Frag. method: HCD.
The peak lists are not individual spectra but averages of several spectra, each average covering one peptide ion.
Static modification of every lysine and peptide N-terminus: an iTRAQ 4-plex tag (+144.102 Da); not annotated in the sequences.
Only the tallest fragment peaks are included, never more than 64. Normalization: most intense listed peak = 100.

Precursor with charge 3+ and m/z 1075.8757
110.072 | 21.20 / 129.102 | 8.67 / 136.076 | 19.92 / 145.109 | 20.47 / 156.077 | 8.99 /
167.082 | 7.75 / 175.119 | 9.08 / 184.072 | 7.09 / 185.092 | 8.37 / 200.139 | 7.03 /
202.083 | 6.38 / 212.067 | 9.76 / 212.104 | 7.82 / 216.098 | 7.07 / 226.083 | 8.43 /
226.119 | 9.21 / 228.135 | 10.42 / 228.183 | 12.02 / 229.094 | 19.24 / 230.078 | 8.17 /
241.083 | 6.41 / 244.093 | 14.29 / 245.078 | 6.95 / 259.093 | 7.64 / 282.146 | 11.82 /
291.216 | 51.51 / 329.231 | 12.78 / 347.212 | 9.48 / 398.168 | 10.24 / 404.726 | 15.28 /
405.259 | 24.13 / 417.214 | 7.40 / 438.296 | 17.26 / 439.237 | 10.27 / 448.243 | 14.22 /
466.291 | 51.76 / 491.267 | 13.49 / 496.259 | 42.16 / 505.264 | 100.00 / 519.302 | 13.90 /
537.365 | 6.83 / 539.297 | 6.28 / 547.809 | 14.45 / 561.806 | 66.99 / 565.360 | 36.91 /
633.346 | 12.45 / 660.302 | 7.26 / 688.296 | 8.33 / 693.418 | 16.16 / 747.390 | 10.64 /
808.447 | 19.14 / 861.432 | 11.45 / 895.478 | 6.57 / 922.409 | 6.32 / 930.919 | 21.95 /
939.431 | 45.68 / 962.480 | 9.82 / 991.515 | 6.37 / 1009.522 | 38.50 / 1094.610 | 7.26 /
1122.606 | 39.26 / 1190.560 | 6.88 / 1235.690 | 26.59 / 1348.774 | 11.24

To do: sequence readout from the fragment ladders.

Charge 3+ and m/z 1075.8757 put the neutral mass of the precursor at 3224.605 Da.

In the y series, reading runs from the C-terminus and begins at water plus a proton (19.018):
y1 291.216: +272.198 = K(+144.10)
y2 405.259: +114.043 = N
y3 519.302: +114.043 = N
y4 633.346: +114.044 = N
y5 747.390: +114.044 = N
y6 861.432: +114.042 = N
y7 962.480: +101.048 = T
y9 1190.560: +228.080 = a gap that may be M + P, or N + N (this step gives no order)
Beyond the last y ion, up to the whole peptide (MH+): 2035.05 = residues not identified by this step

b ladder as read from the N-terminus, with a proton (1.007) as the base:
b2 329.231: +328.224 = a gap that may be A + L/I, after taking off the terminal +144.10 (this step gives no order)
b3 466.291: +137.060 = H
b4 565.360: +99.069 = V
b5 693.418: +128.058 = Q
b6 808.447: +115.029 = D
b7 895.478: +87.031 = S
b8 1009.522: +114.044 = N
b9 1122.606: +113.084 = L/I
b10 1235.690: +113.084 = L/I
b11 1348.774: +113.084 = L/I

Given the precursor mass, the b ion at 1348.774 and the y ion at 1190.560 break bonds that are 687.29 apart: residues not identified by this step

What the steps support is [328.224 Da]HVQDSNLLL[687.29 Da][228.080 Da]TNNNNNK; they leave the rest open. L = Leu or Ile.

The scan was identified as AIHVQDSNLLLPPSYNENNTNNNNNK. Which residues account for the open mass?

Gap 328.224 -> (itraq4)-AI (328.223)
Gap 687.29 -> PPSYNE (687.286)
Gap 228.080 -> NN (228.086)
Total: 3224.605 Da calculated, 3224.605 Da from the precursor.

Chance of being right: 99%
Annotation: 110.072 Imm-H, 136.076 Imm-Y, 145.109 whole tag, 167.082 internal PS-H2O, 184.072 internal SN-H2O, 185.092 internal PS, 200.139 internal VQ-CO, 202.083 internal SN, 216.098 internal NT, 228.135 internal VQ, 229.094 internal NN, 244.093 internal QD, 282.146 internal PPS, 291.216 y1, 329.231 b2, 347.212 b5 2+, 404.726 b6 2+, 405.259 y2, 438.296 a3, 439.237 b7-H2O 2+, 448.243 b7 2+, 466.291 b3, 496.259 b8-H2O 2+, 505.264 b8 2+, 519.302 y3, 537.365 a4, 561.806 b9 2+, 565.360 b4, 633.346 y4, 688.296 internal PPSYNE, 693.418 b5, 747.390 y5, 808.447 b6, 861.432 y6, 895.478 b7, 930.919 y15-NH3 2+, 939.431 y15 2+, 962.480 y7, 991.515 b8-H2O, 1009.522 b8, 1094.610 a9, 1122.606 b9, 1190.560 y9, 1235.690 b10, 1348.774 b11